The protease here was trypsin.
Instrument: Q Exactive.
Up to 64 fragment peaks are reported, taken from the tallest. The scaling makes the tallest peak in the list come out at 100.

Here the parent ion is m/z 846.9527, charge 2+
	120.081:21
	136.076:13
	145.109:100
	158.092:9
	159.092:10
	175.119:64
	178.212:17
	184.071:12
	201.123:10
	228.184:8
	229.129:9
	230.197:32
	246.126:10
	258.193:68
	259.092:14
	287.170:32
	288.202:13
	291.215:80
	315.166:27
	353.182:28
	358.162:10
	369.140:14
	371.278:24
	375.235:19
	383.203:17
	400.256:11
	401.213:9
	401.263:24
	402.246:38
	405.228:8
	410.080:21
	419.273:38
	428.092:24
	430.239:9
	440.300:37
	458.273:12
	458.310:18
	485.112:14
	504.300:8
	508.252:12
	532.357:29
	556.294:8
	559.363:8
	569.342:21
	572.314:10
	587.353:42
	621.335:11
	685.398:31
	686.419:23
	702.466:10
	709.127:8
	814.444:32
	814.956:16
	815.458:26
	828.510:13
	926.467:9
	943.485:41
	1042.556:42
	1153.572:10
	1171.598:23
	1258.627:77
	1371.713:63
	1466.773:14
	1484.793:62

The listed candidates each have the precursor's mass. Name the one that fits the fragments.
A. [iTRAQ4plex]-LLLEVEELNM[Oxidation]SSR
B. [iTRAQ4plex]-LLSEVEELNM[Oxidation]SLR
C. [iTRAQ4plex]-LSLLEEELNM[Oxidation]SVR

Answer: B
How many b and y ions does each candidate match? 3 for A, 9 for B and 4 for C.

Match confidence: 99%
Matched peaks: whole tag at 145.109, y11-CH4SO at 1258.627, b1 at 258.193, y1 at 175.119, y12-CH4SO at 1371.713, b4 at 587.353, y9-CH4SO at 1042.556, y8-CH4SO at 943.485, b3-H2O at 440.300, y7-CH4SO at 814.444, a1 at 230.197, y6-CH4SO at 685.398, b6 at 815.458, b2 at 371.278, y10-CH4SO at 1171.598, b5 at 686.419, b4-H2O at 569.342, y3 at 375.235, b3 at 458.310, precursor-CH4SO++ at 814.956, y2 at 288.202, y4-CH4SO at 458.273, internal-EVE at 358.162, y5-CH4SO at 572.314, y1-NH3 at 158.092